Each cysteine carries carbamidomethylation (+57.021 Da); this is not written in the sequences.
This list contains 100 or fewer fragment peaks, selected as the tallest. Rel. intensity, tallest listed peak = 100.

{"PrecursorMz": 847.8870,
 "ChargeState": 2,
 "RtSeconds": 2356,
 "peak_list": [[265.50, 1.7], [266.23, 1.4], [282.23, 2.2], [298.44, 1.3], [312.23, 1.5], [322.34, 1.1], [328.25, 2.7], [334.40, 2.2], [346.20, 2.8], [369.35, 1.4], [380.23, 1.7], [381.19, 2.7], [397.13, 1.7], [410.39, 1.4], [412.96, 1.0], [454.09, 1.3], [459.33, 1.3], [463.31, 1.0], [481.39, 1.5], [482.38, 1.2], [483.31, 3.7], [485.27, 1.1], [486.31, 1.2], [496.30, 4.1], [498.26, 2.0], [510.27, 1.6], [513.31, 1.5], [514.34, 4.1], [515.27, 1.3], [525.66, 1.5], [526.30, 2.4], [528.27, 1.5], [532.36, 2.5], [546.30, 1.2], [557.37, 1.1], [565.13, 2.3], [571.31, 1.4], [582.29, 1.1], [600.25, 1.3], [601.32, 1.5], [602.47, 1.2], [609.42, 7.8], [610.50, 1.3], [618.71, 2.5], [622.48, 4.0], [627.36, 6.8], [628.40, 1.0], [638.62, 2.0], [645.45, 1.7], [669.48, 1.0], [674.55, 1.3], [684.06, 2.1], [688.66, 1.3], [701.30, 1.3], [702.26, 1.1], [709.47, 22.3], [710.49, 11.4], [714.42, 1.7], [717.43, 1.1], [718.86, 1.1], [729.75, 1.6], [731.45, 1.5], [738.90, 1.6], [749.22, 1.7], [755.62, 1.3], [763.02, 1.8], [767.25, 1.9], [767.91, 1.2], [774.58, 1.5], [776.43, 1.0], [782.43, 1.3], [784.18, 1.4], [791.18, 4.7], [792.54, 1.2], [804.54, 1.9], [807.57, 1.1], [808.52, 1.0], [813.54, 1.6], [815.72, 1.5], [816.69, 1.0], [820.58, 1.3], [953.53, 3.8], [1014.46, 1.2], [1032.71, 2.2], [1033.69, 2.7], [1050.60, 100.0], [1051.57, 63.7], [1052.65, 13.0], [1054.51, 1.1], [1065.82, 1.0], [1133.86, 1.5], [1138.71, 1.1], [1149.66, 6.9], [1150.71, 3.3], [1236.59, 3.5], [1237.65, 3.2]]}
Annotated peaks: y4 (622.48); y5 +S (709.47); y7 +EN[+0.9840] (953.53); y8 +P (1050.60); y9 +V (1149.66); y10 +S (1236.59); y8-NH3 (1033.69); b6-H2O (627.36); b6-H2O 13C (628.40); y5 13C (710.49); y8 13C (1051.57); y9 13C (1150.71); y10 13C (1237.65)
Best candidate: LSEESVPEN[+0.9840]SHYFR (prob. 95%)
Chemical formula: C74H107N19O27
Bonds covered: 6 of 13
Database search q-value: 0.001

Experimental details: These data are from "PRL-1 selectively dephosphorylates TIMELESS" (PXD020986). Sample species: Drosophila melanogaster. The sample: strain: S2; material: cells, immunoprecipitated gel band. Digest: trypsin. These are CID spectra acquired on LTQ Orbitrap Elite. MS2 resolution: low (0.5 m/z tolerance).